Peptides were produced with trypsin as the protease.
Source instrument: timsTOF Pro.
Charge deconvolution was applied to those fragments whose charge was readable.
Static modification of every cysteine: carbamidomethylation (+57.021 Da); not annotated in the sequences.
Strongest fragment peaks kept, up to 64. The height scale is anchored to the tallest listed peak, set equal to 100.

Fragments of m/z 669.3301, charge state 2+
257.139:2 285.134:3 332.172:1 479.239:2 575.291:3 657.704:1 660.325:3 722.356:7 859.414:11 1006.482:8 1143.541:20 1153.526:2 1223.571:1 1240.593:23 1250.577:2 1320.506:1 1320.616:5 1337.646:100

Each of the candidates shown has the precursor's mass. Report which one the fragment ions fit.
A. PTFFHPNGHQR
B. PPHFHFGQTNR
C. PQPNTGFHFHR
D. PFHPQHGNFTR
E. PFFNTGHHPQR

The answer is B. Matches among the b and y ions: 1 for A, 8 for B, 1 for C, 3 for D and 1 for E.

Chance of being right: 99%
Peak annotations:
257.14 → int HF-CO
285.13 → int HF
332.17 → b3
479.24 → b4
575.29 → y5
660.33 → precursor-H2O++
722.36 → y6
859.41 → y7
1006.48 → y8
1143.54 → y9
1223.57 → y10-NH3
1240.59 → y10
1337.65 → precursor